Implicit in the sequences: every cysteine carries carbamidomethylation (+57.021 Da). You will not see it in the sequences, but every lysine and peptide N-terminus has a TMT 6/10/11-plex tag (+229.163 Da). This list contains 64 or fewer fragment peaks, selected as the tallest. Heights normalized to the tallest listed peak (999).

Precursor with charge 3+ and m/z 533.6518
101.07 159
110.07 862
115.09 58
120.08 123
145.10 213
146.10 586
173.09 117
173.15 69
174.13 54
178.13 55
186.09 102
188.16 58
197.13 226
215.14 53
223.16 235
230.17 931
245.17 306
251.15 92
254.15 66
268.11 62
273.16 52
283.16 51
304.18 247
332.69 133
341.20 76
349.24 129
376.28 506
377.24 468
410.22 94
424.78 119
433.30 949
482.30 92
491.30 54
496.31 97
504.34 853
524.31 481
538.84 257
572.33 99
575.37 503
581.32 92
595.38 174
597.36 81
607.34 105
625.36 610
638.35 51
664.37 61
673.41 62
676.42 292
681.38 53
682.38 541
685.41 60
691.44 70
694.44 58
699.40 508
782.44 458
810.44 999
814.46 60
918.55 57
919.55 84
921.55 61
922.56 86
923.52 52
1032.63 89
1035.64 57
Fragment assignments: 101.07 = immonium Q, 120.08 = immonium F, 145.10 = TA-28 internal, 173.09 = TA internal, 186.09 = GQ internal, 197.13 = IT-18 internal, 215.14 = IT internal, 230.17 = tag ion, 349.24 = a1, 376.28 = y1, 377.24 = b1, 433.30 = y2, 496.31 = a2, 504.34 = y3, 524.31 = b2, 575.37 = y4, 597.36 = a3, 607.34 = b3-18, 625.36 = b3, 664.37 = b4-18, 676.42 = y5, 682.38 = b4, 782.44 = a5, 810.44 = b5, 923.52 = b6
Interpretation: FFTGQITAAGK, probability 0.99
Molecular formula: C69[13C]8H121N15[15N]2O19
Precursor mass error: +6.4 ppm
Bonds covered: 10 of 10
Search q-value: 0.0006
Measured neutral mass: 1597.934 Da
Order not fixed by the main ion series: none

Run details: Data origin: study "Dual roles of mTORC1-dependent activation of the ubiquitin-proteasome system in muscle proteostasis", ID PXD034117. Derived from Mus musculus. Recorded for this sample: material: skeletal muscle. Enzyme: trypsin. Mass spectrometer used: Q Exactive HF.